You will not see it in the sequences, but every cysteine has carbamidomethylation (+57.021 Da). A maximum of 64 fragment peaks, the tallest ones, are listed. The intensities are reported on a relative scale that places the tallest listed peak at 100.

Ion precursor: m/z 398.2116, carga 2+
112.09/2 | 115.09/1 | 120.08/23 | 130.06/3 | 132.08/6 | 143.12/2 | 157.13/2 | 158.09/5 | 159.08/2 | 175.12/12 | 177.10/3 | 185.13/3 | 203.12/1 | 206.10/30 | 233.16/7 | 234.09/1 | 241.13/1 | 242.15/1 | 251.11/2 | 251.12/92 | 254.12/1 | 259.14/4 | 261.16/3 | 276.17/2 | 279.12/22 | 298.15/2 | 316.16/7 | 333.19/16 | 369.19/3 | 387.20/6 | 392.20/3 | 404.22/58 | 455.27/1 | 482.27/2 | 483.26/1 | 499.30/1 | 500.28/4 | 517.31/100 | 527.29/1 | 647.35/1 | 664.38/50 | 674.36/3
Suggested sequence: MFLAGTR, probability 0.99
Modifications: none
Monoisotopic mass: 794.4109 Da
Mass error: -2.8 ppm
Explained intensity: 87%
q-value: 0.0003
Order taken from the database: none
Identified fragments:
imm R-NH3: 112.09
imm F: 120.08
internal-LA-CO: 157.13
y1-NH3: 158.09
internal-GT: 159.08
y1: 175.12
internal-LA: 185.13
internal-FL-CO: 233.16
internal-LAG: 242.15
a2: 251.12
y2-NH3: 259.14
internal-FL: 261.16
y2: 276.17
b2: 279.12
y3-NH3: 316.16
y3: 333.19
y4-NH3: 387.20
b3: 392.20
y4: 404.22
y5-H2O: 499.30
y5-NH3: 500.28
y5: 517.31
y6-NH3: 647.35
y6: 664.38

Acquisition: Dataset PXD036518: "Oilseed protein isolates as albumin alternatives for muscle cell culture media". The study tests bulk oilseed protein isolates from rapeseed, cottonseed and soybean as cheap replacements for recombinant albumin in serum-free media for bovine muscle stem cells. The isolates were characterized by shotgun proteomics to relate their protein composition to their function in culture. Enzyme used for proteolysis: trypsin. Which instrument and fragmentation? Orbitrap Exploris 480 and HCD.